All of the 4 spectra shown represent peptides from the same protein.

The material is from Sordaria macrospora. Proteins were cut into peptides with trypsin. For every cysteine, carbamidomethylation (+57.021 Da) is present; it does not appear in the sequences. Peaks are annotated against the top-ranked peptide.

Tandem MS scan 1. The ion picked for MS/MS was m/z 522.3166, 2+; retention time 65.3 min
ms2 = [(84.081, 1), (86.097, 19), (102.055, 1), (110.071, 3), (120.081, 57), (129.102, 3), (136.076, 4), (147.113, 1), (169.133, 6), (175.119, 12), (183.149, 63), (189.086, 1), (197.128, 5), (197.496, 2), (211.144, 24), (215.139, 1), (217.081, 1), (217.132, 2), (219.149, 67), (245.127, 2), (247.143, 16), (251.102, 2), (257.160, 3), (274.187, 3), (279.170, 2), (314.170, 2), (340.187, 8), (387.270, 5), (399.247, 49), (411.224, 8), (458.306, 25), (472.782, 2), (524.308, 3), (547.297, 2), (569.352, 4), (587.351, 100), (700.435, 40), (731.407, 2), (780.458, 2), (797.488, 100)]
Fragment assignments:
* 175.119 = y1
* 274.187 = y2
* 387.270 = y3
* 458.306 = y4
* 587.351 = y5
* 700.435 = y6
* 797.488 = y7
* 399.247 = y7^2+
* 472.782 = y8^2+
* 247.143 = b2
* 257.160 = y2-NH3
* 780.458 = y7-NH3
* 219.149 = a2
* 183.149 = int(PI-CO)
* 211.144 = int(PI)
* 217.132 = int(FP-CO)
* 245.127 = int(FP)
* 314.170 = int(IEA)
* 340.187 = int(PIE)
* 411.224 = int(PIEA)
* 524.308 = int(PIEAI)
* 86.097 = immonium L/I
* 102.055 = immonium E
* 120.081 = immonium F
Shortlist:
- VFPIEAIVR [secure]

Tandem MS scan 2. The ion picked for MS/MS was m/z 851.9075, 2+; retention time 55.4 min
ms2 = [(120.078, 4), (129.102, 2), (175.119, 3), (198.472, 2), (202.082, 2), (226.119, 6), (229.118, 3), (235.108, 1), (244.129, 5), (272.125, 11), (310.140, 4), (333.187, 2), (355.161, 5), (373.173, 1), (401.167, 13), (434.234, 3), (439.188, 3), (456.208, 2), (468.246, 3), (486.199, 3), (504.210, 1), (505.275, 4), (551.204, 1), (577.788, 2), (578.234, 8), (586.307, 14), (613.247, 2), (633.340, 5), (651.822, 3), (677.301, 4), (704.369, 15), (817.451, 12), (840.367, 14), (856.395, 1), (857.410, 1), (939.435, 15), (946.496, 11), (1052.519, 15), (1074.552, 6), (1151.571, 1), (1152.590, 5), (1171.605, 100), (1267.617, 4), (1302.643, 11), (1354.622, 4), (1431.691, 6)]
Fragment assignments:
* 175.119 = y1
* 333.187 = y3
* 434.234 = y4
* 505.275 = y5
* 704.369 = y7
* 817.451 = y8
* 946.496 = y9
* 1074.552 = y10
* 1171.605 = y11
* 586.307 = y11^2+
* 1302.643 = y12
* 651.822 = y12^2+
* 1431.691 = y13
* 272.125 = b3
* 401.167 = b4
* 577.788 = y11-NH3^2+
* 244.129 = a3
* 373.173 = a4
* 226.119 = int(PQ)
* 229.118 = int(VE)
* 355.161 = int(PQE)
* 468.246 = int(PQEI)
* 486.199 = int(EMPQ)
Shortlist:
- DGVEMPQEIAQATSAR [secure]
Further peaks fit a co-eluting peptide: FSNSDVIVYVGCGER, charge 2, m/z 851.40; its peaks: b2 235.108, y5 578.234, y6 677.301, y7 840.367, y8 939.435, y9 1052.519

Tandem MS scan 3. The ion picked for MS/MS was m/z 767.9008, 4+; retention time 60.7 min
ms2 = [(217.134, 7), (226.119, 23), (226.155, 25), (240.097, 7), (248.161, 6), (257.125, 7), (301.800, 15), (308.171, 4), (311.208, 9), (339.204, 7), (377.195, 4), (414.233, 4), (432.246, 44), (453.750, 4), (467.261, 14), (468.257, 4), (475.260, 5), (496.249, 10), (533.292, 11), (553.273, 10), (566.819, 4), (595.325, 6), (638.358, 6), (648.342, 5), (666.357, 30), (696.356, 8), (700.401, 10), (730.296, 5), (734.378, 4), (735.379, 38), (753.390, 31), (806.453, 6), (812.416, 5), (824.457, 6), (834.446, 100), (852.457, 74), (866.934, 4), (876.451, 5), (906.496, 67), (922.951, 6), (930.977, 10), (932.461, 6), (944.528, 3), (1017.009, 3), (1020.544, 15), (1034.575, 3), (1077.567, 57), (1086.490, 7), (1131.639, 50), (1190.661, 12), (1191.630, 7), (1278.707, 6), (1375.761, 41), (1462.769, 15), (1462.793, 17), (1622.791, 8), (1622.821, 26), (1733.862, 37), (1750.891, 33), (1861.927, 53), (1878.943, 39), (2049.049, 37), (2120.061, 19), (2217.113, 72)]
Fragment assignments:
* 248.161 = y2
* 432.246 = y4
* 533.292 = y5
* 696.356 = y6
* 906.496 = y8
* 453.750 = y8^2+
* 1131.639 = y10
* 1278.707 = y11
* 1375.761 = y12
* 1462.793 = y13
* 1622.821 = y14
* 1750.891 = y15
* 1878.943 = y16
* 2049.049 = y18
* 496.249 = b5
* 553.273 = b6
* 666.357 = b7
* 753.390 = b8
* 377.195 = b8^2+
* 852.457 = b9
* 475.260 = b10^2+
* 1020.544 = b11
* 1077.567 = b12
* 1190.661 = b13
* 414.233 = y4-H2O
* 1733.862 = y15-NH3
* 866.934 = y15-H2O^2+
* 1861.927 = y16-NH3
* 930.977 = y16-H2O^2+
* 648.342 = b7-H2O
* 735.379 = b8-H2O
* 834.446 = b9-H2O
* 468.257 = a5
* 638.358 = a7
* 824.457 = a9
* 226.119 = int(PAG)
* 226.155 = int(PK)
* 257.125 = int(QQ)
* 308.171 = int(HGI)
* 339.204 = int(PAGL)
* 467.261 = int(PAGLQ)
* 700.401 = int(PKPLYT)
Shortlist:
- TGTVHGISVPAGLQQCSPFPKPLYTPSTK [secure]

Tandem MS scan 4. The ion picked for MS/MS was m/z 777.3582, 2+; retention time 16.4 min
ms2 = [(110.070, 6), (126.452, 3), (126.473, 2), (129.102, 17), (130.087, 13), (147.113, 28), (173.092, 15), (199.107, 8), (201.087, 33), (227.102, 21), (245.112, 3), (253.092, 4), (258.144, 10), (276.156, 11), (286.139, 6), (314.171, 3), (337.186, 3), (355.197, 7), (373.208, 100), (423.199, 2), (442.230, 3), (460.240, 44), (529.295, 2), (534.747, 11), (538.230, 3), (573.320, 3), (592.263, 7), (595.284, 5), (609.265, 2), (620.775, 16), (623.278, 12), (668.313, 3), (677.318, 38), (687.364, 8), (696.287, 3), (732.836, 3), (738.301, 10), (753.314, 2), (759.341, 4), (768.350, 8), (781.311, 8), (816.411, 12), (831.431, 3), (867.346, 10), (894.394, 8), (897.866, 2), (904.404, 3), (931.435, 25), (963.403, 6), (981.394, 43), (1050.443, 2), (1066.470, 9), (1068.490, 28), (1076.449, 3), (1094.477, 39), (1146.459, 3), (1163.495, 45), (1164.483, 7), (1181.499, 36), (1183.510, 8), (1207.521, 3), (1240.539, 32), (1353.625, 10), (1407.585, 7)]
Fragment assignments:
* 147.113 = y1
* 276.156 = y2
* 373.208 = y3
* 460.240 = y4
* 573.320 = y5
* 687.364 = y6
* 816.411 = y7
* 931.435 = y8
* 1068.490 = y9
* 534.747 = y9^2+
* 1183.510 = y10
* 592.263 = y10^2+
* 1240.539 = y11
* 620.775 = y11^2+
* 1353.625 = y12
* 677.318 = y12^2+
* 201.087 = b2
* 314.171 = b3
* 623.278 = b6
* 738.301 = b7
* 867.346 = b8
* 981.394 = b9
* 1094.477 = b10
* 1181.499 = b11
* 1407.585 = b13
* 129.102 = y1-H2O
* 130.087 = y1-NH3
* 258.144 = y2-H2O
* 355.197 = y3-H2O
* 442.230 = y4-H2O
* 668.313 = y12-H2O^2+
* 732.836 = y13-H2O^2+
* 1076.449 = b10-H2O
* 1163.495 = b11-H2O
* 1164.483 = b11-NH3
* 173.092 = a2
* 595.284 = a6
* 768.350 = precursor-H2O^2+
* 199.107 = int(PE-CO)
* 227.102 = int(PE)
* 253.092 = int(DH)
* 286.139 = int(LGD)
* 423.199 = int(LGDH)
* 110.070 = immonium H
Shortlist:
- AELGDHDENISPEK [secure]

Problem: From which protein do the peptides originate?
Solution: Phosphoribosylaminoimidazole-succinocarboxamide synthase (SMACR_02892, A0A8S8ZIL8).

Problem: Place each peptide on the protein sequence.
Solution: VFPIEAIVR (110-118), TGTVHGISVPAGLQQCSPFPKPLYTPSTK (132-160), AELGDHDENISPEK (161-174), DGVEMPQEIAQATSAR (272-287).

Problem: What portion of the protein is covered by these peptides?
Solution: They account for 68 of the protein's 307 residues (22%).